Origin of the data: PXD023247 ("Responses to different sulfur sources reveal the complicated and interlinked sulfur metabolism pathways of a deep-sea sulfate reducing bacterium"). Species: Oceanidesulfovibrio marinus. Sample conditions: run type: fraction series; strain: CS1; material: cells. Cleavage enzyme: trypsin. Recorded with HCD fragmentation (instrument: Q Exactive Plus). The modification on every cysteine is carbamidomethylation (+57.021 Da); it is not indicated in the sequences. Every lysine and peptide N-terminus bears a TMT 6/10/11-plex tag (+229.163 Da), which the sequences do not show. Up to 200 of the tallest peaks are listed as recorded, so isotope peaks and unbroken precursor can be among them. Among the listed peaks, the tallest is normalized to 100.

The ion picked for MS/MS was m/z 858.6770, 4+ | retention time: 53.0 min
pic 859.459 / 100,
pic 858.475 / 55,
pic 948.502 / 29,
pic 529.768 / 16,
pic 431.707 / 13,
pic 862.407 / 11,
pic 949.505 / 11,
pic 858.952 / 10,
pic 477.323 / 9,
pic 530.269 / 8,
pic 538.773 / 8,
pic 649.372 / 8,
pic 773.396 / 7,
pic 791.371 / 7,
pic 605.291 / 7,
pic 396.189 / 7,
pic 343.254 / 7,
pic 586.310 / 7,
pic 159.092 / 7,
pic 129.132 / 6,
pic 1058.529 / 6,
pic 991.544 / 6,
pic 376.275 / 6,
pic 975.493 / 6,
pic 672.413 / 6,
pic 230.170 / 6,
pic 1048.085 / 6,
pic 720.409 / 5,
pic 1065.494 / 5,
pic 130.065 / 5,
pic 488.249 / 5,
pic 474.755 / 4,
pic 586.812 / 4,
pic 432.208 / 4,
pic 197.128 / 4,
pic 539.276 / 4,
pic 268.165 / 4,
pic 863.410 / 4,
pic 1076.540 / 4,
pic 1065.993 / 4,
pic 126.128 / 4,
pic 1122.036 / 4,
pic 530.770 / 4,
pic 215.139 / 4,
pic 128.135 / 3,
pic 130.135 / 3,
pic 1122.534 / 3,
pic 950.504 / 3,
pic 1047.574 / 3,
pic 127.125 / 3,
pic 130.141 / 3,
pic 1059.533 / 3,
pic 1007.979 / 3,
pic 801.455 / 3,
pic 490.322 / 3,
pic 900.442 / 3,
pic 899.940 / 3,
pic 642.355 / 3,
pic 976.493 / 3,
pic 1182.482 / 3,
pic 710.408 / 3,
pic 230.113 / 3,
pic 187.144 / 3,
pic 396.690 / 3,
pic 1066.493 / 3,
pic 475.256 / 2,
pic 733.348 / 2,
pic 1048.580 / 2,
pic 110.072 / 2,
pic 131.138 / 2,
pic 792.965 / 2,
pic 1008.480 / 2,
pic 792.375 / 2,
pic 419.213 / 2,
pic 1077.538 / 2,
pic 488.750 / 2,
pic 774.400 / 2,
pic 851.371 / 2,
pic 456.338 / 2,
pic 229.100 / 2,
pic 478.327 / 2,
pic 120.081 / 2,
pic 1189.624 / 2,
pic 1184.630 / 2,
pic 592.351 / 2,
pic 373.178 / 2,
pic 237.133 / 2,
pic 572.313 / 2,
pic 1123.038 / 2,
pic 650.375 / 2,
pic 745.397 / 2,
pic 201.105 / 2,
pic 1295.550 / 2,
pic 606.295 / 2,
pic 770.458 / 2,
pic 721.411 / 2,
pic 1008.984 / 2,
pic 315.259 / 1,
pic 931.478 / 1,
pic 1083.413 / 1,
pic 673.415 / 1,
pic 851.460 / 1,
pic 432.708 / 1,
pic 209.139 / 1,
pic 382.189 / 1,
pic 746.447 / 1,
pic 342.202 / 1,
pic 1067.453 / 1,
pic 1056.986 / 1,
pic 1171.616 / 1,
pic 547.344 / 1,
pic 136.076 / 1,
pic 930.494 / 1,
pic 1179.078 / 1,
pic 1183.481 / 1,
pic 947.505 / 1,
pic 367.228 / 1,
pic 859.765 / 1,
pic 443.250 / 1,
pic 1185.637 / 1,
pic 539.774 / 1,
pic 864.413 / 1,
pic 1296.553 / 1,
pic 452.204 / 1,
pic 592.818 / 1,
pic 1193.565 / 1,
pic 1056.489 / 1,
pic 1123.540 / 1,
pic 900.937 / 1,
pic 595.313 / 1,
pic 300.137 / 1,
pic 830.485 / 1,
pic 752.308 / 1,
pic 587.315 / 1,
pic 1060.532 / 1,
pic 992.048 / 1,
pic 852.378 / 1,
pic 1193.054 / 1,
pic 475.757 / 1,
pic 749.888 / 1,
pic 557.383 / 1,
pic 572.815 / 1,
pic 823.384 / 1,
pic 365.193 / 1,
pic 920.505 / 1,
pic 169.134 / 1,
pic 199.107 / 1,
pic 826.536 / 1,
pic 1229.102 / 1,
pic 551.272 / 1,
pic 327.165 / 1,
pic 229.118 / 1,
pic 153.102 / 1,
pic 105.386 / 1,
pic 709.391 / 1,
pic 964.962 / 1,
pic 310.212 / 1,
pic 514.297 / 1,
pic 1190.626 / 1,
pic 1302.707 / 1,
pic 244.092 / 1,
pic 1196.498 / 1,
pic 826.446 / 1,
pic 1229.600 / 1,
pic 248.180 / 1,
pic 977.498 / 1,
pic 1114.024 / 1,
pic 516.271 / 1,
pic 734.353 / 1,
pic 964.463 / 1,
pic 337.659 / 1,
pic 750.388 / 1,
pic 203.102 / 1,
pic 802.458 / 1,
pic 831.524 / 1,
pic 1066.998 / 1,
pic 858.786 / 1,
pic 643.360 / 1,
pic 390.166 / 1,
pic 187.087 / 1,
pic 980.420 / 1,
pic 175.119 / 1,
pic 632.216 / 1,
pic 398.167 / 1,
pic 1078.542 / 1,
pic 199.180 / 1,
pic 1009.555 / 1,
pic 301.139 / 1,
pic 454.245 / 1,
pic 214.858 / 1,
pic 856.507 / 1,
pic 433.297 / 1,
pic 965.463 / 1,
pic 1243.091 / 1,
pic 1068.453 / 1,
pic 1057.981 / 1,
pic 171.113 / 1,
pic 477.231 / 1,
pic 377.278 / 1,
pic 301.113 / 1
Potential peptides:
1. CSQWALTLLDSEGNEWQHVPMAGDTK (confident)
PTMs: only the fixed ones
Molecular formula: C144[13C]8H233N37[15N]2O47S2
Precursor mass error: +2.8 ppm
Backbone bonds with an ion: 20 of 25
Fragment matches: 110.072 -> imm(H) | 126.128 -> reporter | 127.125 -> reporter | 128.135 -> reporter | 129.132 -> reporter | 130.135 -> reporter | 130.141 -> reporter | 131.138 -> reporter | 159.092 -> imm(W) | 169.134 -> int. VP-28 | 187.144 -> int. LT-28 | 197.128 -> int. VP | 201.105 -> int. PM-28 | 209.139 -> int. HV-28 | 215.139 -> int. LT | 229.100 -> int. PM | 229.118 -> int. LD | 230.170 -> whole tag | 237.133 -> int. HV | 244.092 -> int. NE | 300.137 -> int. PMA | 301.113 -> int. EGN | 342.202 -> int. LLD | 365.193 -> int. QHV | 376.275 -> y1 | 377.278 -> y1+i | 443.250 -> int. TLLD | 452.204 -> int. WQH | 474.755 -> y7(2+) | 475.256 -> y7(2+)+i | 475.757 -> y7(2+)+2i | 477.231 -> b2 | 477.323 -> y2 | 478.327 -> y2+i | 551.272 -> int. WQHV | 592.351 -> y3 | 592.818 -> y9(2+) | 605.291 -> b3 | 606.295 -> b3+i | 649.372 -> y4 | 650.375 -> y4+i | 720.409 -> y5 | 721.411 -> y5+i | 749.888 -> y11(2+) | 750.388 -> y11(2+)+i | 791.371 -> b4 | 792.375 -> b4+i | 862.407 -> b5 | 863.410 -> b5+i | 864.413 -> b5+2i | 899.940 -> y14(2+) | 900.442 -> y14(2+)+i | 900.937 -> y14(2+)+2i | 930.494 -> y7-18 | 931.478 -> y7-17 | 948.502 -> y7 | 949.505 -> y7+i | 950.504 -> y7+2i | 964.463 -> y15(2+) | 964.962 -> y15(2+)+i | 965.463 -> y15(2+)+2i | 975.493 -> b6 | 976.493 -> b6+i | 977.498 -> b6+2i | 1007.979 -> y16(2+) | 1008.480 -> y16(2+)+i | 1008.984 -> y16(2+)+2i | 1047.574 -> y8 | 1048.580 -> y8+i | 1056.489 -> y17-18(2+) | 1056.986 -> y17-18(2+)+i | 1058.529 -> b7-18 | 1059.533 -> b7-18+i | 1060.532 -> b7-18+2i | 1065.494 -> y17(2+) | 1065.993 -> y17(2+)+i | 1066.493 -> y17(2+)+2i | 1066.998 -> y17(2+)+3i | 1076.540 -> b7 | 1077.538 -> b7+i | 1078.542 -> b7+2i | 1122.036 -> y18(2+) | 1122.534 -> y18(2+)+i | 1123.038 -> y18(2+)+2i | 1123.540 -> y18(2+)+3i | 1171.616 -> b8-18 | 1184.630 -> y9 | 1185.637 -> y9+i | 1189.624 -> b8 | 1190.626 -> b8+i | 1193.054 -> b18(2+) | 1193.565 -> b18(2+)+i | 1229.102 -> y20(2+) | 1229.600 -> y20(2+)+i | 1302.707 -> b9